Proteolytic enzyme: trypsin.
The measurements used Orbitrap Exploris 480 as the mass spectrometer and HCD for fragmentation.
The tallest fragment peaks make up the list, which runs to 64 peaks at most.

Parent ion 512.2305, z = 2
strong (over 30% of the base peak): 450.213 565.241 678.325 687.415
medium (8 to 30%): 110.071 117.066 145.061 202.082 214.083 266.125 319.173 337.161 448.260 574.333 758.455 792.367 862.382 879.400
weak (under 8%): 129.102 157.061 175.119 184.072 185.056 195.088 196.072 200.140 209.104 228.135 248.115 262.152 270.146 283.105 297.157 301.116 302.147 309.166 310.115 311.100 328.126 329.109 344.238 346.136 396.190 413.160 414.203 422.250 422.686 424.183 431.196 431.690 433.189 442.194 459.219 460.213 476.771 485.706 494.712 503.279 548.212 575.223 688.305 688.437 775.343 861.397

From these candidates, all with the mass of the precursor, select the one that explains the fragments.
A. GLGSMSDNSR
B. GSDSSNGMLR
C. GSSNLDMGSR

Answer: C

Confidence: 0.99
Peak identities:
y5+: 565.241
y4+: 450.213
y6+: 678.325
y7+: 792.367
y3+: 319.173
y8+: 879.400
internal SN: 202.082
b2+: 145.061
b3-H2O+: 214.083
y8-NH3+: 862.382
a2+: 117.066
y7-NH3+: 775.343
y1+: 175.119
y8-H2O++: 431.196
b4-NH3+: 329.109
b5+: 459.219
b4-H2O+: 328.126
b5-NH3+: 442.194
internal NL-CO: 200.140
y8-NH3++: 431.690
y5-NH3+: 548.212
y2+: 262.152
b4+: 346.136
internal NL: 228.135
y4-NH3+: 433.189
internal SN-H2O: 184.072
y8-H2O+: 861.397
y3-NH3+: 302.147